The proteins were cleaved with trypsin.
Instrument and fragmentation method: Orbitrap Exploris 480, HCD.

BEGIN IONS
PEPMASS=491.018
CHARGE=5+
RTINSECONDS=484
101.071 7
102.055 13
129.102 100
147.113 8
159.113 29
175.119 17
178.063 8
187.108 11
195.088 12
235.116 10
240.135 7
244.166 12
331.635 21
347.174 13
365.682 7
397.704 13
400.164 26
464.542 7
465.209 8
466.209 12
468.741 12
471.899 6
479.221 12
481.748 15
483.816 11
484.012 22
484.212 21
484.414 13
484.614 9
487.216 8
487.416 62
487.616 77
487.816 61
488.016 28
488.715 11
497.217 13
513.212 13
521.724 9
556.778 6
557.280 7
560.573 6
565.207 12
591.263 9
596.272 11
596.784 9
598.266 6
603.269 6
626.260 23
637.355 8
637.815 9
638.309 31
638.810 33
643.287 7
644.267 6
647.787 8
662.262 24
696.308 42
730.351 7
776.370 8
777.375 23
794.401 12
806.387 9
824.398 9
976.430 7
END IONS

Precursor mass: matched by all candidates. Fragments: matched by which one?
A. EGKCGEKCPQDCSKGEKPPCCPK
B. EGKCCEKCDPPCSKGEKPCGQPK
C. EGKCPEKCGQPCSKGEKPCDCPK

It is C, EGKCPEKCGQPCSKGEKPCDCPK. In terms of matched b and y ions, the counts are 7 for A, 2 for B and 15 for C.

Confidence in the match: secure
What each peak is: 101.071 (Imm-Q), 102.055 (a1), 129.102 (y1-H2O), 147.113 (y1), 244.166 (y2), 331.635 (y6++), 347.174 (y3), 400.164 (b4-H2O), 464.542 (y13+++), 465.209 (y22^5), 487.416 (p-H2O^5), 487.616 (p-NH3^5), 487.816 (p-NH3^5 iso1), 488.016 (p-NH3^5 iso2), 488.715 (y9++), 497.217 (b5-H2O), 521.724 (b10-H2O++), 560.573 (y16+++), 565.207 (y5), 596.272 (y11++), 603.269 (y17+++), 626.260 (b6-H2O), 643.287 (int. PEKCGQ), 644.267 (b6), 647.787 (y12++), 662.262 (y6), 696.308 (y13++), 976.430 (y9)